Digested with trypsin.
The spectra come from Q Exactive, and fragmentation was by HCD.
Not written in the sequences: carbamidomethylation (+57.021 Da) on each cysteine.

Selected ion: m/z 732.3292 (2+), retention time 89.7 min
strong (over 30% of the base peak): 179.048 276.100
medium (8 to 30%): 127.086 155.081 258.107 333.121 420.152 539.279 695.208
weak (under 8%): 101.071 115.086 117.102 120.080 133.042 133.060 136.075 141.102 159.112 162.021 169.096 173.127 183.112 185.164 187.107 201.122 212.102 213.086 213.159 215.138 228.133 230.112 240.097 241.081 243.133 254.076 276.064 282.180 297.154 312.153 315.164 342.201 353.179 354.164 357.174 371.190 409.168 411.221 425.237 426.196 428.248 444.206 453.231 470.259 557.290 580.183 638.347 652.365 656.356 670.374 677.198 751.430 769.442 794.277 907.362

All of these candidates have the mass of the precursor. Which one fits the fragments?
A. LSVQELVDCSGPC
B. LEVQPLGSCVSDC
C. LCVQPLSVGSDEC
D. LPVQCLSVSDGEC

LSVQELVDCSGPC, listed as A.

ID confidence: very high
Interpreted peaks: y2 at 276.100, y1 at 179.048, y3 at 333.121, internal GP-CO at 127.086, y6 at 695.208, internal QE at 258.107, internal GP at 155.081, y4 at 420.152, b5-H2O at 539.279, imm C(cam) at 133.042, internal QEL at 371.190, b3-H2O at 282.180, internal VQ at 228.133, internal SV-CO at 159.112, b5 at 557.290, b2 at 201.122, y7 at 794.277, b7 at 769.442, internal QE-H2O at 240.097, b6 at 670.374, imm Q at 101.071, internal EL at 243.133, y5 at 580.183, internal SVQ at 315.164, internal VQE at 357.174, internal SV at 187.107, internal EL-CO at 215.138, internal QEL-H2O at 353.179, internal VQEL at 470.259, a2 at 173.127, internal SVQ-H2O at 297.154, y8 at 907.362, b2-H2O at 183.112, internal SVQE at 444.206, b6-H2O at 652.365, b4 at 428.248, b7-H2O at 751.430, internal DC at 276.064, internal QE-CO at 230.112, internal LV-CO at 185.164, b4-NH3 at 411.221, internal LV at 213.159, internal SV-H2O at 169.096, internal ELV at 342.201, y6-H2O at 677.198